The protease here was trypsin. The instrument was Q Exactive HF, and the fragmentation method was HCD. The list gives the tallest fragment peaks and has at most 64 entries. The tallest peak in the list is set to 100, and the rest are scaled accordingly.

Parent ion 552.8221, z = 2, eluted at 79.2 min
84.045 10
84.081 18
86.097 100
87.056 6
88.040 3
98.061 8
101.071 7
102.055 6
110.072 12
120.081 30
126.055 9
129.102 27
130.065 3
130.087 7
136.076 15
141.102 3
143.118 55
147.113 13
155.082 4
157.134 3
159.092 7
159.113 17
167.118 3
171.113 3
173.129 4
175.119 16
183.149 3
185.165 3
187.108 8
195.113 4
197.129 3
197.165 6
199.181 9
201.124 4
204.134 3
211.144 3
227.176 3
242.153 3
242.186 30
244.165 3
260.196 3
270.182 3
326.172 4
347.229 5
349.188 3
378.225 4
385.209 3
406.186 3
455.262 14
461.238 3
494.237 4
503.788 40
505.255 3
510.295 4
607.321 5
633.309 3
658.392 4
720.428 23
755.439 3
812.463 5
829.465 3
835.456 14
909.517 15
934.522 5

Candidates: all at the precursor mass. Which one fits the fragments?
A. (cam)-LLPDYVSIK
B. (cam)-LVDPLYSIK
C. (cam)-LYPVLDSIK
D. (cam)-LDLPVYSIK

Best fit: B

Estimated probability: 90%
Fragment matches: 84.08 [K-NH3 immonium], 86.10 [L/I immonium], 88.04 [D immonium], 129.10 [y1-H2O], 130.09 [y1-NH3], 136.08 [Y immonium], 143.12 [a1], 147.11 [y1], 171.11 [b1], 173.13 [int(SI-CO)], 183.15 [int(PL-CO)], 201.12 [int(SI)], 211.14 [int(PL)], 242.19 [a2], 260.20 [y2], 270.18 [b2], 326.17 [int(DPL)], 347.23 [y3], 385.21 [b3], 461.24 [int(PLYS)], 510.30 [y4], 720.43 [y6], 835.46 [y7], 934.52 [y8]